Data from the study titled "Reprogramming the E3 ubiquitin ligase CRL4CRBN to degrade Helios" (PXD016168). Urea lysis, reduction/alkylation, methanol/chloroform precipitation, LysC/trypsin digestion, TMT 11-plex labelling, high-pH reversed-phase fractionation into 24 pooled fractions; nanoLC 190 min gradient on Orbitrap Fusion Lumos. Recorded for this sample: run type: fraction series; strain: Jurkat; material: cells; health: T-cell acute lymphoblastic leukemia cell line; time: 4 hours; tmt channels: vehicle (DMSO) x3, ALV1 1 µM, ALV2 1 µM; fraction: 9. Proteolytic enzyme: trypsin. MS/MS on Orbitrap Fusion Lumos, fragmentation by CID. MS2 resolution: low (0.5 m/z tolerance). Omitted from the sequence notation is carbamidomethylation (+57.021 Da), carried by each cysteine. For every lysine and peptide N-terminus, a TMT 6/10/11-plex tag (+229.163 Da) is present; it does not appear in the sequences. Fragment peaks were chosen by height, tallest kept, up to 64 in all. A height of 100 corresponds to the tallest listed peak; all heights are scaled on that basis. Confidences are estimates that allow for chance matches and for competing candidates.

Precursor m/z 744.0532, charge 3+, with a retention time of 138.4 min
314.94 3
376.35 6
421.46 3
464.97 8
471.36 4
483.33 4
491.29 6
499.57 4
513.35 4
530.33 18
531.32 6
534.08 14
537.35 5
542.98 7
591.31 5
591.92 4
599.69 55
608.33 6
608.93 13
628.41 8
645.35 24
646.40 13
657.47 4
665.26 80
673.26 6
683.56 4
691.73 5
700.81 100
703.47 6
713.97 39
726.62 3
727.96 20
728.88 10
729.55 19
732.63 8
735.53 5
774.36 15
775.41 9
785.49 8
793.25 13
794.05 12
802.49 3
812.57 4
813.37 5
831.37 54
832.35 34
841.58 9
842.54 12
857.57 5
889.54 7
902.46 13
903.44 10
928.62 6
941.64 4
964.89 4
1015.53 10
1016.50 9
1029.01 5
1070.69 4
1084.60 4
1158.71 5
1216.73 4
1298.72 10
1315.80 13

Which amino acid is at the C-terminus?
It is arginine (R).

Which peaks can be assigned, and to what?
y4: 530.33
y5 +D: 645.35
y6 +E: 774.36
y7 +G: 831.37
y8 +A: 902.46
b3 +AAV: 471.36
b6 +QEL: 841.58
b7 +S: 928.62
b11^2: 665.26
b12^2 +A: 700.81
y4-NH3: 513.35
y5-NH3: 628.41
y7-H2O: 813.37
b9-H2O: 1084.60
b9-H2O^2: 542.98
y9 or b8: 1015.53
y4 13C: 531.32
y5 13C: 646.40
y6 13C: 775.41
y7 13C: 832.35

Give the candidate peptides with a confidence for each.
#1 AAVQELSSSILAGEDPEER [99%]

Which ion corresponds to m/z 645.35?
The ion observed at m/z 645.35 is y5. It represents the last 5 residues (DPEER), charge 1+.

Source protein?
Presenilin-1 (PSEN1, P49768), residues 359 to 377.

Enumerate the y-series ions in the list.
y4, y5, y6, y7 and y8.

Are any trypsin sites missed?
Count: 0.